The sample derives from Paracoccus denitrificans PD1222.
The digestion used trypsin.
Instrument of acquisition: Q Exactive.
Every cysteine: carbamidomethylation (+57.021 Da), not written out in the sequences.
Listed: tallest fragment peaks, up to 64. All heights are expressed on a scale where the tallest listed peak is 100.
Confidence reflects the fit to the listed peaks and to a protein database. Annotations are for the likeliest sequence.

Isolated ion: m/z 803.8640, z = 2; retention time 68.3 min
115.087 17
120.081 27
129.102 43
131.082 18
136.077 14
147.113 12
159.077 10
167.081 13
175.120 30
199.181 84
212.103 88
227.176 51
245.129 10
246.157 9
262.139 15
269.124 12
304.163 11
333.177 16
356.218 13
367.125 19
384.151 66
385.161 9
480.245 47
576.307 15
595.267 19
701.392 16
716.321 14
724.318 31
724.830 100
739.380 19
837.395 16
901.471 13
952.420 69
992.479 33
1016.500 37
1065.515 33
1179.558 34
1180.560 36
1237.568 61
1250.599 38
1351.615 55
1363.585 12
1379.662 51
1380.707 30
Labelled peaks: imm F 120.08, y_1-H2O 129.10, a_2 131.08, y_1 147.11, b_2 159.08, int PN 212.10, y_2 262.14, int PNG 269.12, y_3 333.18, int PNGD 384.15, y_4 480.25, y_5 595.27, y_13-NH3++ 716.32, y_6 724.32, y_13++ 724.83, y_7 837.40, y_8 952.42, y_9 1065.52, y_10 1180.56, y_11 1237.57, y_12 1351.62
Candidates:
- SAPNGDIDLEDFADK (very high)
Theoretical neutral mass: 1605.7158 Da
Precursor mass error: -1.5 ppm
Share of listed intensity explained: 58%
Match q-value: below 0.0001
Protein: Glycine dehydrogenase (decarboxylating) (gcvP, A1B4J2)
Residues: 611-625
Protein's organism: Paracoccus denitrificans
Neutral mass: 1605.713 Da